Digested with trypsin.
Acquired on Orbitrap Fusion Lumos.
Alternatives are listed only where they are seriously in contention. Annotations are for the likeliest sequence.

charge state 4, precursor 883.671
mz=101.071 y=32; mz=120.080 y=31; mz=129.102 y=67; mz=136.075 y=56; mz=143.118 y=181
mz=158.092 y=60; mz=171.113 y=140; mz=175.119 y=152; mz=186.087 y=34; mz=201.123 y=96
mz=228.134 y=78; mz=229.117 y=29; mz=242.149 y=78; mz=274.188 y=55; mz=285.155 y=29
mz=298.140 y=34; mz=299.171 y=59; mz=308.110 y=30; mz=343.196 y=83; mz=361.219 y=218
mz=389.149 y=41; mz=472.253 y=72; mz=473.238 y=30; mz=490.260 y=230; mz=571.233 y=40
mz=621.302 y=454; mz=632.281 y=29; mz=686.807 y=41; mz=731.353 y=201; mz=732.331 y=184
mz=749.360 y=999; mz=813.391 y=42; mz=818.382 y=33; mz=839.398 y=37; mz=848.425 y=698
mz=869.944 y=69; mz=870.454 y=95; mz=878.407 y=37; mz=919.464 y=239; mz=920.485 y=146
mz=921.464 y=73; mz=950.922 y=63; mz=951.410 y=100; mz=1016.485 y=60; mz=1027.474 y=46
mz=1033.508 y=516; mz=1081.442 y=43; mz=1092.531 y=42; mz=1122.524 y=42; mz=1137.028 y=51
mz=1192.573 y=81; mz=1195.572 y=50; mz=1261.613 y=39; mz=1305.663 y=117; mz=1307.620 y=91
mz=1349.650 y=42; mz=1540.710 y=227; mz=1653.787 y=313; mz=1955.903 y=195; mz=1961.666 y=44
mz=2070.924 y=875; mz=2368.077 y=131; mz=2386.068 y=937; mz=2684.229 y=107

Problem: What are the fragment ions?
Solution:
175.119  y1
274.188  y2
361.219  y3
621.302  y5
749.360  y6
848.425  y7
919.464  y8
1033.508  y9
1261.613  y11
171.113  b2
242.149  b3
343.196  b4
490.260  b5
878.407  b8
1192.573  b11
1305.663  b12
1955.903  b17
2070.924  b18
2386.068  b21
2684.229  b24
158.092  y1-17
473.238  y4-17
731.353  y6-18
732.331  y6-17
1016.485  y9-17
472.253  b5-18
632.281  b6-18
2368.077  b21-18
143.118  a2
186.087  internal NA
201.123  internal LS
228.134  internal LN
229.117  internal LD
285.155  internal NAV
299.171  internal LNA
389.149  internal C(cam)LD
101.071  immonium Q
120.080  immonium F
136.075  immonium Y

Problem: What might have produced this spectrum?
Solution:
#1 GLATFC(cam)LDKDALKDEYDDLSDLNAVQMESVR (prob. 0.99)

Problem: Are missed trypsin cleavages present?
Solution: Missed cleavage count: 2; located after K9 and K13.

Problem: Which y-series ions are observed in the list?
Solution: y1, y2, y3, y5, y6, y7, y8, y9 and y11.

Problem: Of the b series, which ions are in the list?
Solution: b2, b3, b4, b5, b8, b11, b12, b17, b18, b21 and b24.

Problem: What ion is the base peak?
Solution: The m/z 749.360 peak is y6, meaning the last 6 residues (QMESVR), charge 1+.